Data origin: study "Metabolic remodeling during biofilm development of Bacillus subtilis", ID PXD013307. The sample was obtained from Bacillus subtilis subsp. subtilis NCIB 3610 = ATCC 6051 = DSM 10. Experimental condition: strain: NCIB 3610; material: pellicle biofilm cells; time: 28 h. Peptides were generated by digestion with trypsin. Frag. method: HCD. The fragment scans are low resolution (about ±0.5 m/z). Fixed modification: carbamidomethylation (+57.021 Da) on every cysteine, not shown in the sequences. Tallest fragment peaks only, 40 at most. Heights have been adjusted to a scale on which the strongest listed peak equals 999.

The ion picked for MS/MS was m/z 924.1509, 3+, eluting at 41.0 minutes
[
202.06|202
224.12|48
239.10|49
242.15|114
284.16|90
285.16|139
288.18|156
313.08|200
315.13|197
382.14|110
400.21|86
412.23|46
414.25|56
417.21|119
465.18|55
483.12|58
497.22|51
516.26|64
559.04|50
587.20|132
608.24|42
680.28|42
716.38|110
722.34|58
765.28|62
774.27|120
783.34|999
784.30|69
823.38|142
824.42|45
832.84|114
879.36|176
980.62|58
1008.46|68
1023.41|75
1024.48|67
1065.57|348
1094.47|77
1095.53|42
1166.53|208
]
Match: SNIVGKPVGQLLLNENATVTYCHSR
P(correct): 90%
Not ruled out: none
Elemental formula: C119H196N36O38S
Mass error: +2.8 ppm
Share of listed intensity explained: 49%
Cleavages seen: 9 of 24
Protein: Bifunctional protein FolD (folD, P54382)
Residues: 167-191
Neutral mass: 2769.431 Da
Residues the ladder does not order: S1-N2, G5-Q10, L13-N16, T18-V19, Y21-R25
Fragment matches: b2 at 202.06 | b3 at 315.13 | y3-NH3 at 382.14 | y6²⁺ at 412.23 | b4 at 414.25 | y5 at 722.34 | y13²⁺ at 783.34 | y6 at 823.38 | b10 at 980.62 | y8 at 1023.41 | a11 at 1065.57 | y9 at 1094.47 | y9+i at 1095.53